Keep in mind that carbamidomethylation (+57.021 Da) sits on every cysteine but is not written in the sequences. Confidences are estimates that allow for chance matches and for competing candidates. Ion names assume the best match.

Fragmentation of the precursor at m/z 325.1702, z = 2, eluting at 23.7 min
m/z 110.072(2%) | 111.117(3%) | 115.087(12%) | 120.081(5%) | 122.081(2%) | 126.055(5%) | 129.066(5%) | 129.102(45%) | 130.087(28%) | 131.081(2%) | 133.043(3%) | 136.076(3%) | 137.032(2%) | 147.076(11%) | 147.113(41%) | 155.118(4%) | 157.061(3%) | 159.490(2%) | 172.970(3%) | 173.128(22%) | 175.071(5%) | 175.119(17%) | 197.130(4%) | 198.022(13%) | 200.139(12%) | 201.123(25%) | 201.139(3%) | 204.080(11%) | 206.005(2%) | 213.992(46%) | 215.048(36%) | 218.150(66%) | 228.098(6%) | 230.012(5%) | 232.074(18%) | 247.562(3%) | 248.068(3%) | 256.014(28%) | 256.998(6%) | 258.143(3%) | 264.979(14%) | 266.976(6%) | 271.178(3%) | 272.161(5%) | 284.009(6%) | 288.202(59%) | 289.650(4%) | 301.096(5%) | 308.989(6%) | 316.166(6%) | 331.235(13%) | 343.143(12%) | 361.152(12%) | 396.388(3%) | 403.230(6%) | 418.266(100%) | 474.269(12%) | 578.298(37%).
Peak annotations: y1 147.113, y2 218.150, y3 331.235, y4 418.266, y5 578.298, y5++ 289.650, b2 232.074, y1-H2O 129.102, y1-NH3 130.087, y2-H2O 200.139, y2-NH3 201.123, b3-H2O 301.096, a2 204.080, parent-H2O++ 316.166, internal-CS 248.068, internal-SLA 272.161, internal-CSL-H2O 343.143, internal-CSL 361.152, imm(C(cam)) 133.043
ID: ACSLAK
Certainty: confident, 99%
Mods: only the fixed ones
Formula: C26H48N8O9S
Monoisotopic mass: 648.3265 Da
Error: -1.0 ppm
Bond coverage: 5 of 5
Precursor neutral mass: 648.326 Da
Stretches of unproven order: none

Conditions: Species: Homo sapiens. Proteins were cut into peptides with trypsin. For these spectra the fragmentation method was HCD.